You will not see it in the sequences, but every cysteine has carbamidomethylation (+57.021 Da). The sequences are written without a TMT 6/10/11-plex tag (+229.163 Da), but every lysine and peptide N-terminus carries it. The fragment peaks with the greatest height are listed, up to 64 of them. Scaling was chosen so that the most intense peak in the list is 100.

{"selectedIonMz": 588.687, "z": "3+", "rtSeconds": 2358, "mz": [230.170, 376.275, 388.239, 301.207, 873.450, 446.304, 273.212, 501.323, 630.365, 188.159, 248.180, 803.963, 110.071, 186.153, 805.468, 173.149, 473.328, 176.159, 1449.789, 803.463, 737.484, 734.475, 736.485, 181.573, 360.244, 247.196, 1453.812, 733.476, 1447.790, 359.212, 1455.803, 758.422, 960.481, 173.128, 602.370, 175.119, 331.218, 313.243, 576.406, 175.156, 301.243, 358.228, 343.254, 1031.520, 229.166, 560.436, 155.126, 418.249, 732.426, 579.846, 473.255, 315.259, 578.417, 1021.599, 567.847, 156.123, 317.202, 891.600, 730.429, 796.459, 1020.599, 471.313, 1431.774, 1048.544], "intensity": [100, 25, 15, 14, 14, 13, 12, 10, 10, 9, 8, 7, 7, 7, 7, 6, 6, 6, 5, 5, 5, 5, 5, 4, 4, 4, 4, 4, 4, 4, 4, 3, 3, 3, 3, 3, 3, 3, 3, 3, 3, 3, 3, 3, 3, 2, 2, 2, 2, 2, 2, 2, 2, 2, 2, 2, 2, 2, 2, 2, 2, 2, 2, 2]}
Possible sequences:
1. ASLEQDSAKK 0.99
Mods: only the fixed ones
Chemical formula: C68[13C]12H137N16[15N]3O24
Calculated monoisotopic mass: 1763.0397 Da
Backbone bonds with an ion: 9 of 9
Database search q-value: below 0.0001
From protein: Early endosome antigen 1 (Eea1, Q8BL66)
Location: 1085-1094
Species: Mus musculus
Observed mass: 1763.039 Da
Stretches of unproven order: none
Peak annotations:
- 230.170: whole tag
- 273.212: a1+
- 301.207: b1+
- 360.244: a2+
- 376.275: y1+
- 388.239: b2+
- 446.304: y4++
- 473.328: a3+
- 501.323: b3+
- 567.847: y6++
- 602.370: a4+
- 630.365: b4+
- 730.429: a5+
- 732.426: y9++
- 758.422: b5+
- 873.450: b6+
- 891.600: y4+
- 960.481: b7+
- 1031.520: b8+

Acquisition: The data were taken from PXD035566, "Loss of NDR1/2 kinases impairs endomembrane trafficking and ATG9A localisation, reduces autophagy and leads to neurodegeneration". Organism of origin: Mus musculus. Hippocampus lysis, trypsin digestion, TMT 10-plex labelling, pooling, C18 cleanup, sequential TiO2/Fe-NTA phosphoenrichment (flow-through for total proteome), high-pH reversed-phase fractionation; DDA on Orbitrap Eclipse with HCD MS2 or SPS MS3. The sample: strain: C57BL/6J background; material: hippocampus; time: postnatal day 20; extract: total proteome (phospho-enrichment flow-through), high-pH reversed-phase fraction; tmt mix: 5 control and 5 Ndr1/2 double knockout hippocampi; fraction: high-pH fraction 4. Proteins were digested with trypsin. Spectra from Orbitrap Eclipse, fragmentation method HCD.